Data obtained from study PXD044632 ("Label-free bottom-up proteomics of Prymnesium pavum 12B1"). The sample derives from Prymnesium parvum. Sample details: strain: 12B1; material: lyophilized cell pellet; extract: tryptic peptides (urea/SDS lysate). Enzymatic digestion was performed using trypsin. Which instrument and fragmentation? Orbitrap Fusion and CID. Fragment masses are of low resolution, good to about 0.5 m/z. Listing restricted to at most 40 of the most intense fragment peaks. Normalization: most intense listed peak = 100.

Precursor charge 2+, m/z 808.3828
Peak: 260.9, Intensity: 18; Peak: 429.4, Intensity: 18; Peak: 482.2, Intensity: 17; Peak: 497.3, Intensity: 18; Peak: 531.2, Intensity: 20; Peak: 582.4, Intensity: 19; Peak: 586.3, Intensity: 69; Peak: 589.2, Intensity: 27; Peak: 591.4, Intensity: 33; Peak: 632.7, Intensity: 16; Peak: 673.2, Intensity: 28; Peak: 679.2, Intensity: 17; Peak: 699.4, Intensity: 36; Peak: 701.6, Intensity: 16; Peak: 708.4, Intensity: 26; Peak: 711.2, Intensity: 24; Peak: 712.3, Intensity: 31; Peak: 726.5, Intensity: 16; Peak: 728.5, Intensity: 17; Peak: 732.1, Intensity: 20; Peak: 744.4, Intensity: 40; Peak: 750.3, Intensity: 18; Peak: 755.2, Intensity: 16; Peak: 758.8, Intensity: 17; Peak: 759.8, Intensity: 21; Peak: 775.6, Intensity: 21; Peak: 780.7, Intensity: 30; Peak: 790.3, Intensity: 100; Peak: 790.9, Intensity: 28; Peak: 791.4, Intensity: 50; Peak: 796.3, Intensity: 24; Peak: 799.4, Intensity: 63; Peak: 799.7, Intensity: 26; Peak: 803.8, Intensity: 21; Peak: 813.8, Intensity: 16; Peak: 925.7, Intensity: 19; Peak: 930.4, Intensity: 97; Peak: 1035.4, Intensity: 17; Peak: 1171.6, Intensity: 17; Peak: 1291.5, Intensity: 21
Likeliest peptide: AEEDLKEQQNANAR (confidence 0.90)
Modified residues: none | Molecular formula: C64H106N22O27 | Monoisotopic mass: 1614.7598 Da | Share of listed intensity explained: 29% | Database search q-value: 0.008 | From protein: Cilia- and flagella-associated protein 58 central coiled coil domain-containing protein (AB1Y20_021078, A0AB34JHQ0) | Protein's organism: Prymnesium parvum | Residues the ladder does not order: A1-E2, E3-D4, L5-K6, E7-Q8, Q9-R14
Matched peaks:
  930.4 y8
  586.3 y10++
  799.4 precursor-H2O++
  699.4 y12-H2O++
  673.2 y6
  708.4 y12++
  1171.6 y10